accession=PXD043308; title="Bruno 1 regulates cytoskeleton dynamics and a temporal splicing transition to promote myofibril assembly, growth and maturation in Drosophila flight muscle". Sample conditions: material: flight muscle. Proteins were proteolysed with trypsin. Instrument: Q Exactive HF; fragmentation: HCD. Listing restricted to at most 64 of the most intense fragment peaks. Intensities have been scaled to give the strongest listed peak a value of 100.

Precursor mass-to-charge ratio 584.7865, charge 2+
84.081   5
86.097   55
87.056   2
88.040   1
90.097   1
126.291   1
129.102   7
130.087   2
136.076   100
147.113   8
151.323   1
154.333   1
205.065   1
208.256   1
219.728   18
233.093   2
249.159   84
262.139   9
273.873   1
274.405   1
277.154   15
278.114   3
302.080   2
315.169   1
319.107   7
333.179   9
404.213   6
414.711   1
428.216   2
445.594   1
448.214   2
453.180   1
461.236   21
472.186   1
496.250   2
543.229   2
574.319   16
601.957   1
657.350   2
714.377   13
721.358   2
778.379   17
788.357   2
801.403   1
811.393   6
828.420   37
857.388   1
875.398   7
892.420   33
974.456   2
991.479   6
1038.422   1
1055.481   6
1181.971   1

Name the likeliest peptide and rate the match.
LYNGM(+15.99)IGAADK
Certainty: 99%

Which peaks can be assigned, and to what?
136.076 (imm(Y)) | 249.159 (a2) | 86.097 (imm(L/I)) | 828.420 (y9-CH4SO) | 892.420 (y9) | 461.236 (y5) | 778.379 (y8) | 574.319 (y6) | 277.154 (b2) | 714.377 (y8-CH4SO) | 333.179 (y3) | 262.139 (y2) | 147.113 (y1) | 875.398 (y9-NH3) | 129.102 (y1-H2O) | 319.107 (NGM(+15.99) internal) | 404.213 (y4) | 1055.481 (y10) | 991.479 (y10-CH4SO) | 84.081 (imm(K-NH3)) | 278.114 (YN internal) | 721.358 (y7) | 130.087 (y1-NH3) | 87.056 (imm(N)) | 448.214 (b4) | 315.169 (y3-H2O) | 88.040 (imm(D)) | 205.065 (GM(+15.99) internal)

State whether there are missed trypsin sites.
There are none.